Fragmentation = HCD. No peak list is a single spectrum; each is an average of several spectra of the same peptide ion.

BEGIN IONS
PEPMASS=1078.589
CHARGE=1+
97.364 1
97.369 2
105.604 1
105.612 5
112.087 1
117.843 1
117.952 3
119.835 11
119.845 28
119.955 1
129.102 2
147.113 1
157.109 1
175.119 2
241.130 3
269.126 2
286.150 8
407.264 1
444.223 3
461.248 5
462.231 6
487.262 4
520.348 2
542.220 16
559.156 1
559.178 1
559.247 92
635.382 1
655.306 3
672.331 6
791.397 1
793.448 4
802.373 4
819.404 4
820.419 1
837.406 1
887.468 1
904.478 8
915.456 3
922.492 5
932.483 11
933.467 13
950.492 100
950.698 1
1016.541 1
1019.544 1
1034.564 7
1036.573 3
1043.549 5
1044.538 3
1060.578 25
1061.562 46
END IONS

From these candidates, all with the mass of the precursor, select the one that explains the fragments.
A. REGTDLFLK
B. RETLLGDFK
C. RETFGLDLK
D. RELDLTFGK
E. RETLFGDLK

A (REGTDLFLK). b and y ions with a match: 12 for A, 5 for B, 6 for C, 5 for D and 6 for E.

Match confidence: very strong, 99%
Fragment ions:
559.247  b5
1061.562  p-17
1060.578  p-18
542.220  b5-17
932.483  b8
286.150  b2
904.478  y8-18
672.331  b6
922.492  y8
819.404  b7
793.448  y7
802.373  b7-17
915.456  b8-17
444.223  b4
655.306  b6-17
520.348  y4
129.102  y1-18
147.113  y1
407.264  y3
820.419  b7 M+1
112.087  Imm-R-17
635.382  y5
791.397  a7